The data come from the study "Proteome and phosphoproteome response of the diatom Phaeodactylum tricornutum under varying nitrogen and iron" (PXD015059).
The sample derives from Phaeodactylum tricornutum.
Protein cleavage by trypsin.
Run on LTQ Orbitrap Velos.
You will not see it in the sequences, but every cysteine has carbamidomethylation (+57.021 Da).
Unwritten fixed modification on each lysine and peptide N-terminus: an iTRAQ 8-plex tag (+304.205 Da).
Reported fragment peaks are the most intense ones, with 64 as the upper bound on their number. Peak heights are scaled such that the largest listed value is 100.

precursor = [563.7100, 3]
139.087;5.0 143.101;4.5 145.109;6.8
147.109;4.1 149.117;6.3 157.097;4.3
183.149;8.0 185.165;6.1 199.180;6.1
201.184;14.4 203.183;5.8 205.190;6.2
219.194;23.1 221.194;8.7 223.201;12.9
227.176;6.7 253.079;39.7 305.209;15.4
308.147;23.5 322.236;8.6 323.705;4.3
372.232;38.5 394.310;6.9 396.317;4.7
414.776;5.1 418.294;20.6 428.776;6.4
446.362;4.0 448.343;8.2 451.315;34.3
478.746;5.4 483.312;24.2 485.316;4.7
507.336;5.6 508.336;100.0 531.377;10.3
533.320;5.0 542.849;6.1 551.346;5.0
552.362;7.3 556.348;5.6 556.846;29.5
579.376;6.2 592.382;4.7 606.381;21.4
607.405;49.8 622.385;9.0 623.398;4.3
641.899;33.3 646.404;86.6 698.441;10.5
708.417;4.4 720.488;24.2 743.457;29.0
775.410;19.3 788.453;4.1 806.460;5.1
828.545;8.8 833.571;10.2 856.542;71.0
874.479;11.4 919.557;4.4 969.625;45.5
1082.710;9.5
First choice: LLDPILLVGK [confident]
Modifications: only the fixed ones
Molecular formula: C66[13C]14H141N17[15N]2O19
Calculated monoisotopic mass: 1688.1062 Da
Mass error: +1.2 ppm
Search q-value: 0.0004
Organism: Phaeodactylum tricornutum
Precursor neutral mass: 1688.108 Da
Labelled peaks: 157.097 is internal VG, 199.180 is internal IL-CO, 227.176 is internal IL, 305.209 is whole tag, 418.294 is b1+, 451.315 is y1+, 508.336 is y2+, 531.377 is b2+, 607.405 is y3+, 646.404 is b3+, 720.488 is y4+, 743.457 is b4+, 828.545 is a5+, 833.571 is y5+, 856.542 is b5+, 969.625 is b6+, 1082.710 is b7+